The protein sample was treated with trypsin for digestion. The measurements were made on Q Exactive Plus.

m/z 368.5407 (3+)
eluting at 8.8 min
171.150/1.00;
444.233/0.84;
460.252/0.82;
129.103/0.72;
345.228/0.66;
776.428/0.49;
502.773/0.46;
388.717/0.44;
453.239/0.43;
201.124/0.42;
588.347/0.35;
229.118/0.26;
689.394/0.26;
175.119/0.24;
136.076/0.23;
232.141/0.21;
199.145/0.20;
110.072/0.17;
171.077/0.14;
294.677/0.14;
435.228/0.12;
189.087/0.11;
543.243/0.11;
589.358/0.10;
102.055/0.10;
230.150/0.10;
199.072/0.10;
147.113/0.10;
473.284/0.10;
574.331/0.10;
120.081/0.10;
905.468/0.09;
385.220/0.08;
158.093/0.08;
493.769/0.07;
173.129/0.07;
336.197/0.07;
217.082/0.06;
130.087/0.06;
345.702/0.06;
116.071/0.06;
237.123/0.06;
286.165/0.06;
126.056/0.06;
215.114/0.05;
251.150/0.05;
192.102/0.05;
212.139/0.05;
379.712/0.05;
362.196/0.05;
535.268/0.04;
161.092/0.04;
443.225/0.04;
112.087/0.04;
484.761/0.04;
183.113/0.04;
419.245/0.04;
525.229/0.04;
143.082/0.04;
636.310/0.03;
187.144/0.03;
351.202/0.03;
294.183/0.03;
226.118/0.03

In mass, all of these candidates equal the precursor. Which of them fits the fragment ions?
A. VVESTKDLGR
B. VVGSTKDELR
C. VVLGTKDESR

A, peptide VVESTKDLGR.

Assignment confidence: 0.99
Annotation:
175.119  y1+
232.141  y2+
345.228  y3+
460.252  y4+
588.347  y5+
294.677  y5++
689.394  y6+
776.428  y7+
388.717  y7++
905.468  y8+
453.239  y8++
502.773  y9++
199.145  b2+
158.093  y1-NH3+
215.114  y2-NH3+
443.225  y4-NH3+
286.165  y5-NH3++
336.197  y6-H2O++
379.712  y7-H2O++
444.233  y8-H2O++
493.769  y9-H2O++
171.150  a2+
161.092  internal ST-CO
171.077  internal ST-H2O
189.087  internal ST
199.072  internal ES-H2O
201.124  internal VE-CO
212.139  internal TK-H2O
217.082  internal ES
229.118  internal VE
230.150  internal TK
102.055  imm(E)
112.087  imm(R-NH3)